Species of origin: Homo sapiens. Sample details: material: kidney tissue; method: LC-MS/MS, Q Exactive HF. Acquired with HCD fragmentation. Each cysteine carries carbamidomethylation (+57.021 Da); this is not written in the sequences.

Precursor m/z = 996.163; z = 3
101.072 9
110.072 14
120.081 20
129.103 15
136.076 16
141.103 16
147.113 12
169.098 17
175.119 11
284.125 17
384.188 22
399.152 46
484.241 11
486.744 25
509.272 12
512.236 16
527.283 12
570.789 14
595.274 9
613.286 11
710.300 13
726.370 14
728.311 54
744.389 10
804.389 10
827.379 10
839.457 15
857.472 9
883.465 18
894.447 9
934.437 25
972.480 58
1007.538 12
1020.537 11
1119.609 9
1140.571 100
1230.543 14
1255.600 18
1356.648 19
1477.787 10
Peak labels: 384.188: y3 +HLD; 804.389: y7; 972.480: y9 +PA; 486.744: y9 2+; 1140.571: y11 +PA; 570.789: y11 2+; 1255.600: y12 +D; 1356.648: y13 +T; 934.437: y18 2+; 744.389: b8; 857.472: b9 +I; 1020.537: b10 +Y; 1119.609: b11 +V; 527.283: b6-H2O; 839.457: b9-H2O; 141.103: int. PA-CO; 169.098: int. PA; 284.125: int. PAD; 399.152: int. PADD; 512.236: int. PADDL; 613.286: int. PADDLT; 101.072: imm. Q; 110.072: imm. H; 120.081: imm. F; 136.076: imm. Y
ID: GSITSVQAIYVPADDLTDPAPATTFAHLD (90%)
Theoretical neutral mass: 2985.4607 Da
Matched intensity: 71%
Order taken from the database: G1-A8, P12-L16, P19-A20, P21-A22, T23-A26, H27-D29